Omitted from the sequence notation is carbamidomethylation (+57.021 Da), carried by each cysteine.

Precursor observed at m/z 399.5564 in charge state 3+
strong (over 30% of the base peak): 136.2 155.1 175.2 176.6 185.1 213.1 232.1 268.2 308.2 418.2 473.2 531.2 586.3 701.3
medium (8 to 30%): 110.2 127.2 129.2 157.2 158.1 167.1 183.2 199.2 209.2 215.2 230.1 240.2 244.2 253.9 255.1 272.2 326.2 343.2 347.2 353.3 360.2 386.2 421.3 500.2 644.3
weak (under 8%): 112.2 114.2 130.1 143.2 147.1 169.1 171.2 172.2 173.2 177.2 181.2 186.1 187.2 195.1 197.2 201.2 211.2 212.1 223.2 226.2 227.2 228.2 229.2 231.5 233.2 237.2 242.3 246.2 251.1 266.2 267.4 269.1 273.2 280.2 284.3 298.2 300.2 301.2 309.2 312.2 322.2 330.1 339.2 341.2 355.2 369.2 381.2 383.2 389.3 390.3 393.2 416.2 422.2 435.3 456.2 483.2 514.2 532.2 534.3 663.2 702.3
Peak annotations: 110.2 = imm(H); 136.2 = imm(Y); 157.2 = y1-18; 158.1 = y1-17; 171.2 = b2; 175.2 = y1; 268.2 = b5^2; 272.2 = y2; 308.2 = b3; 343.2 = y8^3; 386.2 = y3; 421.3 = b4; 422.2 = b4 M+1; 500.2 = y4; 534.3 = b5
Interpretation: VAHILYNNPR (near certain, 99%)
Formula: C54H85N17O14
Theoretical neutral mass: 1195.6462 Da
Cleavages seen: 8 of 9
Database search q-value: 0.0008
Precursor neutral mass: 1195.647 Da
Residues whose order the peaks leave open: V1-A2

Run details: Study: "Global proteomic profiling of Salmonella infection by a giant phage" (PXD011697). The sample derives from Salmonella phage SPN3US. Conditions of this sample: material: cells; medium: M9CA medium with glucose. Digestion: trypsin. Analysis was carried out on Orbitrap Fusion Lumos. The fragment scans are low resolution (about ±0.5 m/z).